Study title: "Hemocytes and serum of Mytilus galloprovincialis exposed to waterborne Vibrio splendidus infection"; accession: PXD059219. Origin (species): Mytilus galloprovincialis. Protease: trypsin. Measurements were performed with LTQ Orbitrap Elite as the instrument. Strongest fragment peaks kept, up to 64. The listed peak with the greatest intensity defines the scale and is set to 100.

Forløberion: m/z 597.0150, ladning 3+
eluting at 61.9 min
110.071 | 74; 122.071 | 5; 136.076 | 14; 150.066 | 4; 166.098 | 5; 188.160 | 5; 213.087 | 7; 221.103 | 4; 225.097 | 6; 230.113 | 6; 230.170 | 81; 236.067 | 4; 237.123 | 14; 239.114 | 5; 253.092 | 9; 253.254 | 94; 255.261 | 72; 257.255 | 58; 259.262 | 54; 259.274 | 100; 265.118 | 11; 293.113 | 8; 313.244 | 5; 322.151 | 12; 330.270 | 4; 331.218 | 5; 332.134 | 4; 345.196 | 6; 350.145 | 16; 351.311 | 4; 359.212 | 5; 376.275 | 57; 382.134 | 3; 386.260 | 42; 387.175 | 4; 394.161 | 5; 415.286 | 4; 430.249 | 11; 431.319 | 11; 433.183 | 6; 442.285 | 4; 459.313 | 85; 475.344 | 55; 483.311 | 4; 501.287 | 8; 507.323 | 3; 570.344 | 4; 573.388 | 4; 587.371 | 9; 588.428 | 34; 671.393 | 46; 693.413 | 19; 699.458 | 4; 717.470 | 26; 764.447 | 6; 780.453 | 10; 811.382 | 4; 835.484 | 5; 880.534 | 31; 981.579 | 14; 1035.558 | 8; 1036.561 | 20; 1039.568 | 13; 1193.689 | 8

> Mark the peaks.
110.071 imm. H, 136.076 imm. Y, 230.170 cleaved tag, 350.145 internal PDH, 376.275 y1, 394.161 internal TYE, 431.319 a2, 442.285 b2-NH3, 459.313 b2, 475.344 y2, 570.344 internal K[TMT6plex]PD, 588.428 y3, 671.393 b4, 699.458 y4-H2O, 717.470 y4, 835.484 y10-H2O 2+, 880.534 y5, 981.579 y6

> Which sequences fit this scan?
TK[TMT6plex]PDHTYEIVK[TMT6plex]
Assignment confidence: 99%